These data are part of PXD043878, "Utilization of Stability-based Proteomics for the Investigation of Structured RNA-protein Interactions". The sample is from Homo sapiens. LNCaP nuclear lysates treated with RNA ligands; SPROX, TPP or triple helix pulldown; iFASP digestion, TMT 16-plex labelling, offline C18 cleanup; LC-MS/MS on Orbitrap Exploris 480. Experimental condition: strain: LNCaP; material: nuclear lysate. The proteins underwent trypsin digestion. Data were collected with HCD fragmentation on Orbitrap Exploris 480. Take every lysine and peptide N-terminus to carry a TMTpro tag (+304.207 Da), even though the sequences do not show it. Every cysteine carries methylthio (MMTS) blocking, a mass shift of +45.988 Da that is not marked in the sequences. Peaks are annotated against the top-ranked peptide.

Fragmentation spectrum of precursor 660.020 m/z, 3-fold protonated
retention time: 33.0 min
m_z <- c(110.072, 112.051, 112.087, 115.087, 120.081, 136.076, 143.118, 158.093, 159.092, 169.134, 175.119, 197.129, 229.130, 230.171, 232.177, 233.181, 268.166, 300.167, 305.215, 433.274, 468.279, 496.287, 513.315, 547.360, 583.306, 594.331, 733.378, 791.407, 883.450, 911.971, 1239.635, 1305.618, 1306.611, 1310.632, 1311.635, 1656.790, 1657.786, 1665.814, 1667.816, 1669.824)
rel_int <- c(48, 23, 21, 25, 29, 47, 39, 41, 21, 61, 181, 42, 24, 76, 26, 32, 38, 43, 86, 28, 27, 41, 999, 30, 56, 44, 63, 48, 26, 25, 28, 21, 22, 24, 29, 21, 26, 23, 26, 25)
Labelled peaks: {"175.119": "y1", "513.315": "y5", "791.407": "y7", "468.279": "b1", "583.306": "b2", "594.331": "b5^2", "733.378": "b7^2", "158.093": "y1-NH3", "229.130": "y2-NH3", "300.167": "y3-NH3", "496.287": "y5-NH3", "169.134": "internal-PV-CO", "197.129": "internal-PV", "268.166": "internal-PVA", "112.087": "R-NH3 immonium", "136.076": "Y immonium", "305.215": "cleaved tag"}
Match: YDGKDYDPVAAR - 0.85
Mods: only the fixed ones
Bonds covered: 5 of 11
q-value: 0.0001
Protein match: Microtubule-associated protein RP/EB family member 1 (MAPRE1, Q15691)
Protein's organism: Homo sapiens
Specificity: one end was not made by the enzyme
Order taken from the database: G3-D5, Y6-D7, P8-A11